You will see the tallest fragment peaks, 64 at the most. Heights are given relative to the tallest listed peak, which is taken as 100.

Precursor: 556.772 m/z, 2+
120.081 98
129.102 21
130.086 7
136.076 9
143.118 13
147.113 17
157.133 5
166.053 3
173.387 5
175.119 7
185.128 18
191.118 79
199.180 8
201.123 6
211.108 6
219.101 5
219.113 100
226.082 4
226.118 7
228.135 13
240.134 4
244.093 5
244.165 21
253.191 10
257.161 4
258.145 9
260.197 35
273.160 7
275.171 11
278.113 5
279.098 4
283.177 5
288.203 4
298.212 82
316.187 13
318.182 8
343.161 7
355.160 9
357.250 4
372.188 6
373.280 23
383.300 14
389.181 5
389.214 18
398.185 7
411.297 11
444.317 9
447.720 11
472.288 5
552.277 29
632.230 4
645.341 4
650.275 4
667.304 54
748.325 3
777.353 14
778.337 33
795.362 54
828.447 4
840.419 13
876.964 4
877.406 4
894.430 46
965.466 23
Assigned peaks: 120.081 [Imm-F], 129.102 [y1-18], 130.086 [y1-17], 136.076 [Imm-Y], 147.113 [y1], 191.118 [a2], 219.113 [b2], 228.135 [int VQ], 244.093 [int QD], 257.161 [y2-18], 258.145 [y2-17], 275.171 [y2], 278.113 [int YN], 279.098 [int DY], 318.182 [b3], 343.161 [int VQD], 372.188 [y3-17], 389.181 [y6-18^2], 389.214 [y3], 398.185 [y6^2], 447.720 [y7^2], 552.277 [y4], 650.275 [y5-17], 667.304 [y5], 777.353 [y6-18], 778.337 [y6-17], 795.362 [y6], 877.406 [y7-17], 894.430 [y7], 965.466 [y8]
Proposed sequence: FAVQDYNQK
Match confidence: 99%
Mods: none
Molecular formula: C50H73N13O16
Calculated monoisotopic mass: 1111.5298 Da
Intensity explained: 65%
Bond coverage: 8 of 8
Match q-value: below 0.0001
Stretches of unproven order: none

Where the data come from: The sample: organism: human gut microbiota; material: fecal microbes (stool). Peptides were generated by digestion with trypsin. Run on Orbitrap Fusion, fragmented with HCD.